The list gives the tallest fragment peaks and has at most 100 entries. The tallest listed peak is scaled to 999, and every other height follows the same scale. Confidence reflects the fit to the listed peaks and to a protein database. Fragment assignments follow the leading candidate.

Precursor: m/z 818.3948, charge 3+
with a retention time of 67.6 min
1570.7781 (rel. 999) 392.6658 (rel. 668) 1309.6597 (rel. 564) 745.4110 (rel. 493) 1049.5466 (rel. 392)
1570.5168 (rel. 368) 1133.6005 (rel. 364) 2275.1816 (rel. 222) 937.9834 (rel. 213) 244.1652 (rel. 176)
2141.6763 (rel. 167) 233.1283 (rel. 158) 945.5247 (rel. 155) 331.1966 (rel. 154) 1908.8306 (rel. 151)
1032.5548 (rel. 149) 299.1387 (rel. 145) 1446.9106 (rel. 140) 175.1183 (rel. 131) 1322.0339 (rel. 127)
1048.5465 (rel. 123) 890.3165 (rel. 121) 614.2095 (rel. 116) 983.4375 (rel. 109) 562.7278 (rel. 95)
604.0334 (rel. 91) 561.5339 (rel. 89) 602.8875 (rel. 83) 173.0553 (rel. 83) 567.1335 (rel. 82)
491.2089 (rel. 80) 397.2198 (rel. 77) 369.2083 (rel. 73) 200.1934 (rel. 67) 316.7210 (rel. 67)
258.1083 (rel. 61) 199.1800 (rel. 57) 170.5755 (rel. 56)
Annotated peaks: 244.17: y2; 331.20: y3; 745.41: y7; 945.52: y9; 1032.55: y10; 1133.60: y11; 173.06: b2; 614.21: b6-NH3; 890.32: b8-NH3
Matches:
  GDENTNEFIATQTSSILETASPK: 90%
Molecular formula: C103H165N27O42

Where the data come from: The sample analysed here came from Schistosoma mansoni. The sample: material: esophageal fragment of adult worm; time: adult, 45 days after mouse infection. The sample was digested using trypsin. The spectra were recorded on Q Exactive HF.